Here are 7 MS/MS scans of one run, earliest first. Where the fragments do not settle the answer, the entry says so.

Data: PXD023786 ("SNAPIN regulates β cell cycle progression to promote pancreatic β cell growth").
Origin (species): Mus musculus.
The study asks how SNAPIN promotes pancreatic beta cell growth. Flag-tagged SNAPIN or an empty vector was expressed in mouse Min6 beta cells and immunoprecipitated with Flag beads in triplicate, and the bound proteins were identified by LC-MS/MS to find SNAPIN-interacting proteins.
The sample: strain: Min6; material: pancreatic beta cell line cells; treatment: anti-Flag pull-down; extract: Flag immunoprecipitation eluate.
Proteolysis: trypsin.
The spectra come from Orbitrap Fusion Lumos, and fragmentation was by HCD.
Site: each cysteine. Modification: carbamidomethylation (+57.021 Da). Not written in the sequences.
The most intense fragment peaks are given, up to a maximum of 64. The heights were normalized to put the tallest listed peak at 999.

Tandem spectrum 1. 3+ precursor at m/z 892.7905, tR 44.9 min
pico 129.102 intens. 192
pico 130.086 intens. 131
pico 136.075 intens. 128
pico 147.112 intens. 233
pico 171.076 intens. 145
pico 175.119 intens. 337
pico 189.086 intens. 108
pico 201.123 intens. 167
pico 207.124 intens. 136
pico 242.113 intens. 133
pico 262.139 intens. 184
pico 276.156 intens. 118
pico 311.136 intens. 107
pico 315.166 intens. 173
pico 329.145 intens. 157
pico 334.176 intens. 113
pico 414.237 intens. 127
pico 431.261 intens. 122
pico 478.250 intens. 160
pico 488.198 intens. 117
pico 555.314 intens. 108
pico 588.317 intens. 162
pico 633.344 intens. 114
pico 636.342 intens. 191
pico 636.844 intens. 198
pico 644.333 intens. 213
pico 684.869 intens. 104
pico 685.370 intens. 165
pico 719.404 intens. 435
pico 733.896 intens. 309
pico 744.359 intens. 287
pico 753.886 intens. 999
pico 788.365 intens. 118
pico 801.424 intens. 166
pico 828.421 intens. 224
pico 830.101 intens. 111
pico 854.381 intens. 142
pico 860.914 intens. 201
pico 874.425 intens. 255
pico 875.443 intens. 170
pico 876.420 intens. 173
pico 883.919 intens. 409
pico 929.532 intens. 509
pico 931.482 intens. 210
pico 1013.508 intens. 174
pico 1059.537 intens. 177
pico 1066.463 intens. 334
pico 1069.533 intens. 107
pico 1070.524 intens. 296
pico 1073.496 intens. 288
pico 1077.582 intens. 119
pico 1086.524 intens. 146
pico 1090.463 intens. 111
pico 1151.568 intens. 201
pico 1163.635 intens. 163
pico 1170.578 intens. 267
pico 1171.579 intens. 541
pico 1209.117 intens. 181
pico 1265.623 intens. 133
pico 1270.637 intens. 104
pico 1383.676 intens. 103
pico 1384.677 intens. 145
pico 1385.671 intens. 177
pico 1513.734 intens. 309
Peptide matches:
1. TSASGEEANSRPVVQPHPSGSLIIDK [0.90]
Matched intensity: 27% | Order taken from the database: T1-S2, S4-R11, P12-V14, P16-H17, P18-I23
Peak annotations: 147.112: y1, 262.139: y2, 929.532: y9, 1163.635: y11, 1209.117: y23++, 189.086: b2, 1090.463: b11, 1385.671: b14, 1513.734: b15, 874.425: b17++, 1151.568: b23++, 1265.623: b25++, 129.102: y1-H2O, 130.086: y1-NH3, 171.076: b2-H2O, 242.113: b3-H2O, 329.145: b4-H2O, 1086.524: b22-NH3++, 555.314: int PSGSLI

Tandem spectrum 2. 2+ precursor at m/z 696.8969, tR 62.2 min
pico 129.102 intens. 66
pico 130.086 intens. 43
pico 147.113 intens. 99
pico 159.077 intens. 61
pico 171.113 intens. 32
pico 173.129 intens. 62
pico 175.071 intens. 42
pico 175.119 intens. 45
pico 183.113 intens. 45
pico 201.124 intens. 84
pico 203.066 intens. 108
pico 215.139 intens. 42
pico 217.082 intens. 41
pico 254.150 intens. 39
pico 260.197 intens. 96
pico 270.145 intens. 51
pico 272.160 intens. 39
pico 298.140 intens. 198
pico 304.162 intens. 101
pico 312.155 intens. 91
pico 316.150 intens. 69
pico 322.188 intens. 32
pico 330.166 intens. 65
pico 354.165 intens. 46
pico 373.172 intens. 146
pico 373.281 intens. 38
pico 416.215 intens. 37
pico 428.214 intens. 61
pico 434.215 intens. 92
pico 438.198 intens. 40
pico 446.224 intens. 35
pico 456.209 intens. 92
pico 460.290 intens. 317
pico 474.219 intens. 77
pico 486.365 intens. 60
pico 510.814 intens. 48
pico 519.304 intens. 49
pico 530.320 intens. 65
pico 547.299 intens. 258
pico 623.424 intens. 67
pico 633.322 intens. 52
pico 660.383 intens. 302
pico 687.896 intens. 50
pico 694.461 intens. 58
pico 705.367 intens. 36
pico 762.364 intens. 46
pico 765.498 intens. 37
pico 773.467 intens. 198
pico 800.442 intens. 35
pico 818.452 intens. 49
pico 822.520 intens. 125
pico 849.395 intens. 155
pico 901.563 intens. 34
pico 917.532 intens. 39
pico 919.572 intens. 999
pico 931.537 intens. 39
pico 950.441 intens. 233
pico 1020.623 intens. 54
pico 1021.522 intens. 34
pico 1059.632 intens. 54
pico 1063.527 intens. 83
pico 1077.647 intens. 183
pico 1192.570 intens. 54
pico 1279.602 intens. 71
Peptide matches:
1. DSLGTPGAAHLIIK [0.99]
Matched intensity: 62% | Order taken from the database: D1-S2
Peak annotations: 147.113: y1, 260.197: y2, 373.281: y3, 486.365: y4, 623.424: y5, 694.461: y6, 765.498: y7, 822.520: y8, 919.572: y9, 460.290: y9++, 1020.623: y10, 510.814: y10++, 1077.647: y11, 203.066: b2, 316.150: b3, 373.172: b4, 474.219: b5, 129.102: y1-H2O, 130.086: y1-NH3, 1059.632: y11-H2O, 530.320: y11-H2O++, 298.140: b3-H2O, 456.209: b5-H2O, 175.071: a2, 446.224: a5, 687.896: precursor-H2O++, 159.077: int GT, 171.113: int LG, 254.150: int LGT-H2O, 272.160: int LGT, 322.188: int AHL, 434.215: int PGAAH, 547.299: int PGAAHL
Further peaks fit a co-eluting peptide: ISELTSELTDER [z=2] - 175.119: y1, 201.124: b2, 304.162: y2, 330.166: b3, 633.322: y5, 762.364: y6, 849.395: y7, 950.441: y8, 1063.527: y9, 1192.570: y10, 1279.602: y11

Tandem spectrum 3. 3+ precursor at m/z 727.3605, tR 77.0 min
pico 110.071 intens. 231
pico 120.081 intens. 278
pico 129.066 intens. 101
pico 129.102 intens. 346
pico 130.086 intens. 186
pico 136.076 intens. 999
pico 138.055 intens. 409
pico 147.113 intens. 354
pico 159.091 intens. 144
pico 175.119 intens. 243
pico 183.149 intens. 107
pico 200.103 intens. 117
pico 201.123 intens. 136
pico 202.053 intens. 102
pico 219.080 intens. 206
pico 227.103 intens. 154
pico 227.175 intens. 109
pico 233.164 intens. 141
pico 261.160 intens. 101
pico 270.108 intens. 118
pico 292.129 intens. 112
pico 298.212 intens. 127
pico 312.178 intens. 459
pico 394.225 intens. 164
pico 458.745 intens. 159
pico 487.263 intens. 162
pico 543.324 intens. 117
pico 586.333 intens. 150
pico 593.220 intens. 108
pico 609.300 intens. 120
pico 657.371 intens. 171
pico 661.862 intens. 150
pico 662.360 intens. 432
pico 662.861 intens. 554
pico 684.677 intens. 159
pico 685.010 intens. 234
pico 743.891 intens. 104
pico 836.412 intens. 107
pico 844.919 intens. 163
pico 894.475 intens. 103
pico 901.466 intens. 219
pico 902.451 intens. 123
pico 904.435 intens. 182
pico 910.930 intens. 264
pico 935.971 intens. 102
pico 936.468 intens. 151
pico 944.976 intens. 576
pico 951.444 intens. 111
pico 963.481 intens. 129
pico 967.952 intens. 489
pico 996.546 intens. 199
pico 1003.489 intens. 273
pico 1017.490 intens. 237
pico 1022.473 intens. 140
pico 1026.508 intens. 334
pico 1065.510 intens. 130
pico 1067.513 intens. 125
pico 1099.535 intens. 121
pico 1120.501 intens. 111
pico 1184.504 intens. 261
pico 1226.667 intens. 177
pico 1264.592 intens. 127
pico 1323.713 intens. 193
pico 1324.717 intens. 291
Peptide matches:
1. GAYSLSIRDWDEVRGDNVK [0.99]
Matched intensity: 44% | Order taken from the database: G1-A2, S6-D9, W10-D11, V13-D16
Peak annotations: 147.113: y1, 394.225: y7++, 458.745: y8++, 609.300: y10++, 844.919: y14++, 901.466: y15++, 944.976: y16++, 1026.508: y17++, 684.677: y17+++, 129.066: b2, 292.129: b3, 963.481: b9, 1264.592: b11, 910.930: b16++, 967.952: b17++, 1017.490: b18++, 129.102: y1-H2O, 130.086: y1-NH3, 836.412: y14-NH3++, 935.971: y16-H2O++, 936.468: y16-NH3++, 136.076: immonium Y, 159.091: immonium W, 685.010: y17+++ isotope

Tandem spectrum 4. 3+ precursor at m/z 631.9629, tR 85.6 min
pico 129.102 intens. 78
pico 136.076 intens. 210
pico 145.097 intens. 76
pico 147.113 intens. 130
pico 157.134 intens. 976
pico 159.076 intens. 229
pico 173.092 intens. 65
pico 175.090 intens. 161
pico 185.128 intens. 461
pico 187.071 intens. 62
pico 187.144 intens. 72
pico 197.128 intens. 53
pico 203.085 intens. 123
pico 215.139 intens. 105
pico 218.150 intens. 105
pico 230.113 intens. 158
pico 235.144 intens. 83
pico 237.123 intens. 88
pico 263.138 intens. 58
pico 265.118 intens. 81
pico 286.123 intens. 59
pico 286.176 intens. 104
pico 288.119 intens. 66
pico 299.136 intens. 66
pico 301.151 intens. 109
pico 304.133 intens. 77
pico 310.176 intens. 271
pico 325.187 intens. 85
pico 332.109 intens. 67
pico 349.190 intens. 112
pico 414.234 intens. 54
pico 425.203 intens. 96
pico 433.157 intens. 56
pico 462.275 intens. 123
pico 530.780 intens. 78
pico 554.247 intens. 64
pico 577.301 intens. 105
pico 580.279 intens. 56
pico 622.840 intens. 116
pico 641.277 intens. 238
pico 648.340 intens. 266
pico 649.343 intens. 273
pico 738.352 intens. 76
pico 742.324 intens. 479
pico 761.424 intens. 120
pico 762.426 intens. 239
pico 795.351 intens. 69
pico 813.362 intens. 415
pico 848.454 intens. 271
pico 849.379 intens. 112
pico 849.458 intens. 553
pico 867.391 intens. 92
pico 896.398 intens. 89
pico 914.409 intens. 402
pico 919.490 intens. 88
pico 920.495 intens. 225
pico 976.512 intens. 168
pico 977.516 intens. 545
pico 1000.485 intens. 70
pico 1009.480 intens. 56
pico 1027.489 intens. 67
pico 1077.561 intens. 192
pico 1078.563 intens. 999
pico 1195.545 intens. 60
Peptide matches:
1. MATYLTGELTATSEDYK [0.99]
Matched intensity: 32% | Order taken from the database: M1-A2, Y4-L5, T6-G7
Peak annotations: 147.113: y1, 310.176: y2, 425.203: y3, 554.247: y4, 641.277: y5, 742.324: y6, 813.362: y7, 914.409: y8, 1027.489: y9, 203.085: b2, 304.133: b3, 580.279: b5, 738.352: b7, 867.391: b8, 129.102: y1-H2O, 795.351: y7-H2O, 896.398: y8-H2O, 1009.480: y9-H2O, 1195.545: y11-H2O, 286.123: b3-H2O, 849.379: b8-H2O, 175.090: a2, 288.119: int TGE, 332.109: int SED, 433.157: int TSED, 136.076: immonium Y
Further peaks fit a co-eluting peptide: AITGASLADIMAK [z=2] - 185.128: b2, 218.150: y2, 286.176: b3, 349.190: y3, 414.234: b5, 462.275: y4, 577.301: y5, 648.340: y6, 761.424: y7, 848.454: y8, 919.490: y9, 976.512: y10, 1077.561: y11

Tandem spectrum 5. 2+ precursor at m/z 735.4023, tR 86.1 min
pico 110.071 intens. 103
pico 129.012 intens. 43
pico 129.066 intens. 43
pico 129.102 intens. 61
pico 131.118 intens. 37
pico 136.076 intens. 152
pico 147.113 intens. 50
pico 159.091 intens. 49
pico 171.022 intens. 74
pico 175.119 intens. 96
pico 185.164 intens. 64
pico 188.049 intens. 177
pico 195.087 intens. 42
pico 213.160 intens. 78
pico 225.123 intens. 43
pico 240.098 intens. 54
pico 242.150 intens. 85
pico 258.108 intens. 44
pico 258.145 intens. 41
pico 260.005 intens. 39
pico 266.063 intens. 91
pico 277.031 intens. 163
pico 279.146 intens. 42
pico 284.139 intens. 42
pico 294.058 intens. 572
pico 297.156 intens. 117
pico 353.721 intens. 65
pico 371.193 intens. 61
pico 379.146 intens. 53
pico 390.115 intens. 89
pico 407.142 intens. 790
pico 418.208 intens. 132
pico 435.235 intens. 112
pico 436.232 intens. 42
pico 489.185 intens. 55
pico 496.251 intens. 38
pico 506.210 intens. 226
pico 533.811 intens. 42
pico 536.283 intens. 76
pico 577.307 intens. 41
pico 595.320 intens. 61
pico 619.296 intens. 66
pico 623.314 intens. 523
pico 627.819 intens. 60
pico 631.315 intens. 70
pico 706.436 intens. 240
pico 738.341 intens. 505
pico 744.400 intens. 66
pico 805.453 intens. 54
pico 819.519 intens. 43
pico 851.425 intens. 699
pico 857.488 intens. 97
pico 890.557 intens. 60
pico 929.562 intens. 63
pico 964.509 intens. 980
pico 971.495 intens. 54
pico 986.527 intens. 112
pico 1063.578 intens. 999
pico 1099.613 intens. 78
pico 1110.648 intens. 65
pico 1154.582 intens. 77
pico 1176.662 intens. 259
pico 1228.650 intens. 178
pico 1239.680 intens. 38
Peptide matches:
1. LQELELLQEAQR [0.90]
Matched intensity: 9% | Order taken from the database: L1-Q2, Q8-Q11
Peak annotations: 175.119: y1, 631.315: y5, 744.400: y6, 857.488: y7, 986.527: y8, 1099.613: y9, 1228.650: y10, 242.150: b2, 371.193: b3, 225.123: b2-NH3

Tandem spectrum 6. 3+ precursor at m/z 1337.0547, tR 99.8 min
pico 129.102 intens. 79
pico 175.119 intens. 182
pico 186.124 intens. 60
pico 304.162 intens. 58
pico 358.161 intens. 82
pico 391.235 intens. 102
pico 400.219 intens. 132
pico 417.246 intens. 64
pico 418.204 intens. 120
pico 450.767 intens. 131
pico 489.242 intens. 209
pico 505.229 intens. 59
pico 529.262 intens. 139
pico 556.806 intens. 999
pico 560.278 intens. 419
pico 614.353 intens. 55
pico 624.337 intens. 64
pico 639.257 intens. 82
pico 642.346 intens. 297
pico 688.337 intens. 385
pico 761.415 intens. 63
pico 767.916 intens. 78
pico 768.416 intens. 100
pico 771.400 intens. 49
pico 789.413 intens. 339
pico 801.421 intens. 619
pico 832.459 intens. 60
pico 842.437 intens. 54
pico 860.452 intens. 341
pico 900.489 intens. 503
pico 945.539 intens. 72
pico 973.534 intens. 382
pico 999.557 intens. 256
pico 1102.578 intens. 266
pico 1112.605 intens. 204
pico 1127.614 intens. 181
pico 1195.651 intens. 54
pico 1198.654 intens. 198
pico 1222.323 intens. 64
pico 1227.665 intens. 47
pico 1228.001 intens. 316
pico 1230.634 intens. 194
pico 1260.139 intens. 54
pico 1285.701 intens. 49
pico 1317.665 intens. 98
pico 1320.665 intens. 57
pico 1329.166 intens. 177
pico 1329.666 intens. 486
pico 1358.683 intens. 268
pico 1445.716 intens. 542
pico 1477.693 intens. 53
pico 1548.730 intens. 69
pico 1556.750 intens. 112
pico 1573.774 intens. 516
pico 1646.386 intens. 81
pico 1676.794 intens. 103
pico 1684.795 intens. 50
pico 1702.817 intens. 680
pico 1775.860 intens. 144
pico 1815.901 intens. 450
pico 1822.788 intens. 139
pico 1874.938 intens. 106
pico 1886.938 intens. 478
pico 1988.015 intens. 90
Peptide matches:
1. LSGAPPPVPPASVRPCLTPAPTPTIPPIDPDVLRDLER [0.60]
Peak annotations: 175.119: y1, 304.162: y2, 417.246: y3, 450.767: y7++, 1112.605: y9, 556.806: y9++, 767.916: y13++, 400.219: y3-NH3, 768.416: y13++ isotope

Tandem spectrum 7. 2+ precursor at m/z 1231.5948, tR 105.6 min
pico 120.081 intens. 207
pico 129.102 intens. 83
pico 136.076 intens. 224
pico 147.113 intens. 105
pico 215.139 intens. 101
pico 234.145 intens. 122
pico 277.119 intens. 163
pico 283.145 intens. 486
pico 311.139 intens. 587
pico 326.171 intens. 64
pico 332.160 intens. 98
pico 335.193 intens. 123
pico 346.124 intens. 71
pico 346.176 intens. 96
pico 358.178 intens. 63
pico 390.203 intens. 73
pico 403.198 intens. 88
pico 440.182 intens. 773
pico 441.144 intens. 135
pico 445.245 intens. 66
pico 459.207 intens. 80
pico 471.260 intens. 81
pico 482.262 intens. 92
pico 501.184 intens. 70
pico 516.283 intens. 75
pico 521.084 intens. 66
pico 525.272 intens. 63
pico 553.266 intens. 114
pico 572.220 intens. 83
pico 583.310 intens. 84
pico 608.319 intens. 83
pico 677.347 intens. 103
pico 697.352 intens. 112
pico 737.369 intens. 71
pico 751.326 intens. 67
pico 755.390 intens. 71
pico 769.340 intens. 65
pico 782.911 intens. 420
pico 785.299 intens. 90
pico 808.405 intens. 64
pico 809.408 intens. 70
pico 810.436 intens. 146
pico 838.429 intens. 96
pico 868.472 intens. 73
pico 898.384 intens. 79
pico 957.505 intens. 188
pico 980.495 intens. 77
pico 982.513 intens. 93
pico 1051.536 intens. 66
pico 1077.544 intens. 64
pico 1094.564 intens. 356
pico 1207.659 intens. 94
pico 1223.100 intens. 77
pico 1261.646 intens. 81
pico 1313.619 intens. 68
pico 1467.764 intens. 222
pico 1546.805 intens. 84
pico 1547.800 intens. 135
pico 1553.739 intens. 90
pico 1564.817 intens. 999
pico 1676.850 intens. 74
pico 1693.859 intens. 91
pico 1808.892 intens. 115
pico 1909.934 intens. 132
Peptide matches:
1. YFEITDEPPYIHFLNTFTSK [0.99]
Matched intensity: 80% | Order taken from the database: Y1-F2, P9-Y10
Peak annotations: 147.113: y1, 234.145: y2, 335.193: y3, 482.262: y4, 583.310: y5, 697.352: y6, 810.436: y7, 957.505: y8, 1094.564: y9, 1207.659: y10, 1467.764: y12, 1564.817: y13, 782.911: y13++, 1693.859: y14, 1808.892: y15, 1909.934: y16, 311.139: b2, 440.182: b3, 553.266: b4, 769.340: b6, 898.384: b7, 129.102: y1-H2O, 1077.544: y9-NH3, 677.347: y11-NH3++, 1546.805: y13-H2O, 1547.800: y13-NH3, 838.429: y14-H2O++, 751.326: b6-H2O, 283.145: a2, 525.272: a4, 215.139: int IT, 277.119: int FE, 346.124: int TDE, 358.178: int PPY, 390.203: int FEI, 459.207: int EITD, 471.260: int PPYI, 608.319: int PPYIH, 755.390: int PPYIHF, 120.081: immonium F, 136.076: immonium Y